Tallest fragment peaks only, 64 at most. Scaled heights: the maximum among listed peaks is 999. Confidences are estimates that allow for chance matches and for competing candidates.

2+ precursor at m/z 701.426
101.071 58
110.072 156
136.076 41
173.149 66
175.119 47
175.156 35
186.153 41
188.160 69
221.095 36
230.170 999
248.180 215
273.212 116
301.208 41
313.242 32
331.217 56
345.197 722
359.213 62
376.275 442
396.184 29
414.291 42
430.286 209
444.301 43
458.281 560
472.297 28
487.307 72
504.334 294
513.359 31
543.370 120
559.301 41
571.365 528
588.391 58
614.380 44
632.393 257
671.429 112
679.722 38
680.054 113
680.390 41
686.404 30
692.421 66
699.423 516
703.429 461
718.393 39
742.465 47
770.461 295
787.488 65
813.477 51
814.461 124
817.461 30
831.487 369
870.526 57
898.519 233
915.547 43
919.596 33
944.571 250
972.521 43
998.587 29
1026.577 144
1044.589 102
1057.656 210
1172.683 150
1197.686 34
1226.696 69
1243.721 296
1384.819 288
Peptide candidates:
  [+229.1629]-DLLQAQQK[+229.1629] (prob. 99%)
Calculated mass: 1400.8393 Da
Explained intensity: 73%
Bonds covered: 7 of 7
Measured neutral mass: 1400.837 Da
Fragment matches: 376.275 -> y1+; 504.334 -> y2+; 632.393 -> y3+; 703.429 -> y4+; 831.487 -> y5+; 944.571 -> y6+; 1057.656 -> y7+; 345.197 -> b1+; 458.281 -> b2+; 571.365 -> b3+; 699.423 -> b4+; 770.461 -> b5+; 898.519 -> b6+; 1026.577 -> b7+; 487.307 -> y2-NH3+; 614.380 -> y3-H2O+; 686.404 -> y4-NH3+; 814.461 -> y5-NH3+; 430.286 -> a2+; 543.370 -> a3+; 671.429 -> a4+; 742.465 -> a5+; 870.526 -> a6+; 998.587 -> a7+; 692.421 -> p-H2O++; 101.071 -> imm Q; 230.170 -> cleaved tag

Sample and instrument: Species of origin: Staphylococcus aureus. Sample details: tmt mix: ticagrelor doses and temperatures (2D thermal proteome profiling). The digesting enzyme was trypsin. The peptides were measured on Q Exactive.